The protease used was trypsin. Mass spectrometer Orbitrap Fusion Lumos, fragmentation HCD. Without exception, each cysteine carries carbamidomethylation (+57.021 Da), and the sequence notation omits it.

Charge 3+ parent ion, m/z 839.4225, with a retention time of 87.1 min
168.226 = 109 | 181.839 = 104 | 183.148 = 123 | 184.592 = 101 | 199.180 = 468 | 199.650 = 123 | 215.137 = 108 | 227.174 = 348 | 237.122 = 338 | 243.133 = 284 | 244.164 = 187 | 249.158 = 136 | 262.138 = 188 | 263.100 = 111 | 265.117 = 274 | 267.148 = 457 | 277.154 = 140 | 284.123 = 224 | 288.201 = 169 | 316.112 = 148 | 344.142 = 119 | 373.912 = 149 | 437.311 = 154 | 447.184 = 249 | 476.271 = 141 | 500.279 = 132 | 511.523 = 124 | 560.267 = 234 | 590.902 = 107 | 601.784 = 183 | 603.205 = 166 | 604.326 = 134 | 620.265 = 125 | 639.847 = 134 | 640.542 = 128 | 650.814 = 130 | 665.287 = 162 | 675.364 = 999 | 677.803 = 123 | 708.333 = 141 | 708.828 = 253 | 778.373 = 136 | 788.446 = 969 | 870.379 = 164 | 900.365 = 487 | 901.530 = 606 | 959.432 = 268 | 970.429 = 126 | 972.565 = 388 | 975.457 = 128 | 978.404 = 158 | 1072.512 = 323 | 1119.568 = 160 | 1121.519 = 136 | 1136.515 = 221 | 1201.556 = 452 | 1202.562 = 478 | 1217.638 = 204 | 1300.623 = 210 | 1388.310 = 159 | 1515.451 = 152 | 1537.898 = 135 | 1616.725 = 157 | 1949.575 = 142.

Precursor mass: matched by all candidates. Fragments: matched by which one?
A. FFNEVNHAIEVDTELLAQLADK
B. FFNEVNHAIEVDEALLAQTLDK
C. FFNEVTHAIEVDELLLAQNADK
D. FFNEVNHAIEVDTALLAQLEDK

B

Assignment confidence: 99%
Labelled peaks: y6 = 675.364 | y7 = 788.446 | y8 = 901.530 | b10 isotope = 1202.562 | int LL-CO = 199.180 | a2 = 267.148 | b10 = 1201.556 | y9 = 972.565 | int LL = 227.174 | b9 = 1072.512 | int IE = 243.133 | b8 = 959.432 | b11 = 1300.623 | y2 = 262.138 | b7-H2O = 870.379 | int DEA = 316.112 | y4 = 476.271 | b12^2+ = 708.333 | y5 = 604.326 | b11^2+ = 650.814 | b5-NH3 = 620.265 | int EVD = 344.142 | int TL = 215.137